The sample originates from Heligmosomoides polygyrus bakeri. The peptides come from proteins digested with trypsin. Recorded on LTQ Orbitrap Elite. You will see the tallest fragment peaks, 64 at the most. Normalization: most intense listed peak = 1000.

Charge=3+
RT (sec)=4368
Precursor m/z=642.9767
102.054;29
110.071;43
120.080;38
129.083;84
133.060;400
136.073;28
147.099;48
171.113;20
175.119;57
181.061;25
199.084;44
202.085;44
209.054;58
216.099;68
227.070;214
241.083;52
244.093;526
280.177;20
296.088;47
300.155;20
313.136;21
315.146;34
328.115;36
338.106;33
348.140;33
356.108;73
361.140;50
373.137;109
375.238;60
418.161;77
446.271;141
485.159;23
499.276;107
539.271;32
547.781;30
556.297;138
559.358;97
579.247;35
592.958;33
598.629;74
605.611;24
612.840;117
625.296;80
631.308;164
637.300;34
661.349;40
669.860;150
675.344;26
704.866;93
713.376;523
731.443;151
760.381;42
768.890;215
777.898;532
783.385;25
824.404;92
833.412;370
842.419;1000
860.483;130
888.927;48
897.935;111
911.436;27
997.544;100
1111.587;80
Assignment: DQEESNLNHETALASLR
How sure: very strong
Competing matches: -
PTMs: none | Precursor error: +0.2 ppm | Matched intensity: 74% | Bonds covered: 13 of 16 | Protein: Myosin-3 (HPBE_LOCUS11362, A0A183FTG3) | Location: 1197-1213 | Precursor neutral mass: 1925.908 Da | Order taken from the database: D1-Q2, T11-A12, S15-L16
Fragment ions:
102.054  imm(E)
110.071  imm(H)
175.119  y1
202.085  internal SN
216.099  a2
227.070  b2-NH3
244.093  b2
356.108  b3-NH3
373.137  b3
375.238  y3
446.271  y4
485.159  b4-NH3
499.276  y9^2+
547.781  y10-NH3^2+
556.297  y10^2+
559.358  y5
612.840  y11^2+
637.300  precursor-NH3^3+
661.349  y12-NH3^2+
669.860  y12^2+
704.866  y13-NH3^2+
713.376  y13^2+
731.443  y7
768.890  y14-H2O^2+
777.898  y14^2+
833.412  y15-H2O^2+
842.419  y15^2+
860.483  y8
897.935  y16-NH3^2+
997.544  y9
1111.587  y10